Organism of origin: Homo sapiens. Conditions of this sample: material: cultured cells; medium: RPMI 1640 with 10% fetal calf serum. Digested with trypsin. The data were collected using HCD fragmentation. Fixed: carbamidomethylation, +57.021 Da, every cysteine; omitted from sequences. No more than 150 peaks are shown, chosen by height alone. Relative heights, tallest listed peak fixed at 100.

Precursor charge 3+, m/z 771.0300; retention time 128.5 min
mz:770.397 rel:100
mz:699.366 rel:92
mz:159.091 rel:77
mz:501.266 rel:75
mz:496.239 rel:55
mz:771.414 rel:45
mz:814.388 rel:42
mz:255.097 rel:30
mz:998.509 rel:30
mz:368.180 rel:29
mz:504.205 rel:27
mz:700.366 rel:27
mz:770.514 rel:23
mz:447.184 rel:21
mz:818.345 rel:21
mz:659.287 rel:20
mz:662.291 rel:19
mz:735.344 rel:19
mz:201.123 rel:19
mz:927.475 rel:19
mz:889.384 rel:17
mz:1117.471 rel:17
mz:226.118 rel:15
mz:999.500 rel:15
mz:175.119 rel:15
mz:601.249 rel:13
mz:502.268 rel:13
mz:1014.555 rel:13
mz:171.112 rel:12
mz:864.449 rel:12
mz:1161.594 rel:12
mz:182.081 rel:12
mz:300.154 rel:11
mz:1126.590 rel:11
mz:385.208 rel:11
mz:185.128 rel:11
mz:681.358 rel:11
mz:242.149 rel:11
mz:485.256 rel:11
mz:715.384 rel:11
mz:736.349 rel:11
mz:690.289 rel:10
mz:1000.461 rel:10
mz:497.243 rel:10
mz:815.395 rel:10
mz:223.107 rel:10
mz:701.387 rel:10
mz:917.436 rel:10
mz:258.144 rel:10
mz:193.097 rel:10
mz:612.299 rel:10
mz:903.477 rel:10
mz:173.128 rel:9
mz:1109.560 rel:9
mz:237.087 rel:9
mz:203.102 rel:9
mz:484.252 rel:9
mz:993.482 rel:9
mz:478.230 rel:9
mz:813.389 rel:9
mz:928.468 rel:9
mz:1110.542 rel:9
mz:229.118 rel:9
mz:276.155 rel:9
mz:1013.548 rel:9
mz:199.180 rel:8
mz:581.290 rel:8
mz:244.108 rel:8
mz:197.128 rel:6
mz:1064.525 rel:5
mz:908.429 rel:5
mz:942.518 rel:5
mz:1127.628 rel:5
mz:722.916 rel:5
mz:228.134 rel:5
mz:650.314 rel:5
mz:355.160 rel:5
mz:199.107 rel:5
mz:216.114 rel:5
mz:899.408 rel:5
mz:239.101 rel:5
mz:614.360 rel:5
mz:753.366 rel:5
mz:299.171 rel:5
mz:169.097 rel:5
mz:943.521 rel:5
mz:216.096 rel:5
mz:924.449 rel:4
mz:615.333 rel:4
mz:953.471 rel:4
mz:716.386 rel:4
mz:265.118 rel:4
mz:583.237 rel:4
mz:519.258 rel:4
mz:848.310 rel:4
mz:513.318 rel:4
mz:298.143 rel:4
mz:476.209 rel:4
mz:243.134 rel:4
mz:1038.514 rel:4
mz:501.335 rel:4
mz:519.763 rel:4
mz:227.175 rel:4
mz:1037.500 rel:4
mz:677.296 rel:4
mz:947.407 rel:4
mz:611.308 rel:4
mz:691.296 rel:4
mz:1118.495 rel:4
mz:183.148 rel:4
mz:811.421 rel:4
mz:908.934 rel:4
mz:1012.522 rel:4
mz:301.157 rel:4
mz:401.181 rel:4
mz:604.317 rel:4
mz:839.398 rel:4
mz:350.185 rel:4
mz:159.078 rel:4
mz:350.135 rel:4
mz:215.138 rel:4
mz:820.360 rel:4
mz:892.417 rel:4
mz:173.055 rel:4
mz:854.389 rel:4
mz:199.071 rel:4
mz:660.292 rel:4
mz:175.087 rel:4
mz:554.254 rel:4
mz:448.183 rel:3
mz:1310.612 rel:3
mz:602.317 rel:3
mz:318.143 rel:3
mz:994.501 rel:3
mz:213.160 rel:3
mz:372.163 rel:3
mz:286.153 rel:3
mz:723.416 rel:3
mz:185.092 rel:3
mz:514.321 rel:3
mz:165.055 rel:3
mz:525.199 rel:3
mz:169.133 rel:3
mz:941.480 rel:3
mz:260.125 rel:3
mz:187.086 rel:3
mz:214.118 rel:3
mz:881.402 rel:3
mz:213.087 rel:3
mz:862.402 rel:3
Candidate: [Acetyl]-PDLQPGYEGWQALDPTPQEK (very strong, 99%)
Calculated mass: 2310.0804 Da
From protein: Protein-glutamine gamma-glutamyltransferase 2 (TGM2, P21980)
Protein positions: 345-364
Species: Homo sapiens
Neutral mass: 2310.068 Da
Peak identities:
* 276.16 = y2
* 501.27 = y4
* 602.32 = y5
* 699.37 = y6
* 350.19 = y6^2
* 814.39 = y7
* 927.48 = y8
* 998.51 = y9
* 908.43 = y16^2
* 255.10 = b2
* 368.18 = b3
* 496.24 = b4
* 650.31 = b6
* 258.14 = y2-18
* 681.36 = y6-18
* 237.09 = b2-18
* 478.23 = b4-18
* 171.11 = internal-PT-28
* 185.09 = internal-DP-28
* 185.13 = internal-AL
* 199.11 = internal-PT
* 201.12 = internal-DL-28
* 213.09 = internal-DP
* 216.11 = internal-GW-28
* 226.12 = internal-QP
* 229.12 = internal-DL
* 242.15 = internal-LQ
* 244.11 = internal-GW
* 300.15 = internal-ALD
* 318.14 = internal-PGY
* 350.14 = internal-GYE
* 355.16 = internal-PQE
* 372.16 = internal-GWQ
* 447.18 = internal-PGYE
* 504.21 = internal-PGYEG
* 690.29 = internal-PGYEGW
* 159.09 = Imm-W
* 301.16 = internal-ALD M+1
* 448.18 = internal-PGYE M+1
* 497.24 = b4 M+1
* 502.27 = y4 M+1
* 691.30 = internal-PGYEGW M+1
* 700.37 = y6 M+1
* 815.40 = y7 M+1
* 908.93 = y16^2 M+1